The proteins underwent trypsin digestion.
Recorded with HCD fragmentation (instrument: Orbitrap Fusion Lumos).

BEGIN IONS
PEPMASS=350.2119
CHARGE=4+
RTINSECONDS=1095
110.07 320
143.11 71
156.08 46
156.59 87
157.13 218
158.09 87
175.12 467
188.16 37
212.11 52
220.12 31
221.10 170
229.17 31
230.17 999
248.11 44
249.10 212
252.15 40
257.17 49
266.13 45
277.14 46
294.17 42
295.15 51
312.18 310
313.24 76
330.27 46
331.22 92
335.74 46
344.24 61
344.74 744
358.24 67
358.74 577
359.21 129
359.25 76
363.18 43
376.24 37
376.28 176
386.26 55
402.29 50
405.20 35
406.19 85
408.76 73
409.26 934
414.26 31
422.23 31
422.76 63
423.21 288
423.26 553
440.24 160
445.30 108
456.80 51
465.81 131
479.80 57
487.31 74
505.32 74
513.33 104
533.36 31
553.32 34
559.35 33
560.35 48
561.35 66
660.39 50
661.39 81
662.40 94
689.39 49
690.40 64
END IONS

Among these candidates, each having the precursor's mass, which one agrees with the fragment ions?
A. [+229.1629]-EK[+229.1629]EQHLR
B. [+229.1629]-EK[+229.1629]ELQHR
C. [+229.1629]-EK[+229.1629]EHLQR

B, sequence [+229.1629]-EK[+229.1629]ELQHR. b and y ion matches: 5 for A, 9 for B and 5 for C.

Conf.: 99%
Assigned peaks:
- Imm-H, 110.07
- y2(2+), 156.59
- y1-NH3, 158.09
- y1, 175.12
- y3-NH3(2+), 212.11
- intact tag, 230.17
- y2-H2O, 294.17
- y2-NH3, 295.15
- y2, 312.18
- a1, 331.22
- b2(2+), 358.74
- b1, 359.21
- b3-H2O(2+), 414.26
- y3-H2O, 422.23
- y3-NH3, 423.21
- b3(2+), 423.26
- y3, 440.24
- b4(2+), 479.80
- y4, 553.32